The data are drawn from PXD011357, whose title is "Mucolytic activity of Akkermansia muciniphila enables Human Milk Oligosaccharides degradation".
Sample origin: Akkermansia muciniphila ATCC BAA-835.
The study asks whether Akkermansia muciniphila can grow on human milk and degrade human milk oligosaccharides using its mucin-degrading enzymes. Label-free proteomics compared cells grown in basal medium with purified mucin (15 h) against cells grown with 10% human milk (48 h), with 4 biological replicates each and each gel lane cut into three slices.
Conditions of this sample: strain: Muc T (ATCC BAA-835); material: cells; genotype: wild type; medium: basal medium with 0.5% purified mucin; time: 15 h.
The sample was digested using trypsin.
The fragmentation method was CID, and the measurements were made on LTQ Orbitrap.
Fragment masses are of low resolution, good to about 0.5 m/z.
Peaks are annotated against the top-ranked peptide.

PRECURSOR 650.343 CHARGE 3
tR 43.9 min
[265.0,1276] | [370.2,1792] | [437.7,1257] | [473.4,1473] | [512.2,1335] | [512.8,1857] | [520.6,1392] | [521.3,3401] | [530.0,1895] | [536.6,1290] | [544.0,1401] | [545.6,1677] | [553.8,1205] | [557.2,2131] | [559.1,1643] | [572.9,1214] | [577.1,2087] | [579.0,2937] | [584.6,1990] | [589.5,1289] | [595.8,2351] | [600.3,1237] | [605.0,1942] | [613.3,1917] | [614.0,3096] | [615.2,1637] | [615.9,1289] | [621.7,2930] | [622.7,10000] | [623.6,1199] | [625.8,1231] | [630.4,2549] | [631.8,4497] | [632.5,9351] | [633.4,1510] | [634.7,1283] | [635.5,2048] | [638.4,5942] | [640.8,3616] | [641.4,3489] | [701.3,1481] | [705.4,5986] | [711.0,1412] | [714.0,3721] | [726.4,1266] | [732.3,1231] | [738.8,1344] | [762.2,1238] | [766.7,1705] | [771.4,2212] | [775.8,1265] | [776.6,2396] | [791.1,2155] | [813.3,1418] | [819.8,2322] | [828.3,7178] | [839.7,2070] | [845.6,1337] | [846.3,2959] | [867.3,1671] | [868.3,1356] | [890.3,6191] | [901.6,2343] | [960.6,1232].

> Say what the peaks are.
y(4) at 521.3; y(6) at 705.4; y(8) at 890.3; y(14)++ at 732.3; y(15)++ at 775.8; b(6) at 600.3; b(7) at 701.3; b(13)++ at 622.7; b(17)++ at 828.3; b(13)-H2O++ at 614.0

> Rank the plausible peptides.
AAQQSNTGSTLNAALNIFK
ID confidence: 0.99

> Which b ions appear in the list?
b6, b7, b13 and b17.

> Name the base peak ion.
The signal at m/z 622.7 corresponds to b(13)++, namely the first 13 residues (AAQQSNTGSTLNA), charge 2+.

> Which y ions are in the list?
y4, y6, y8, y14 and y15.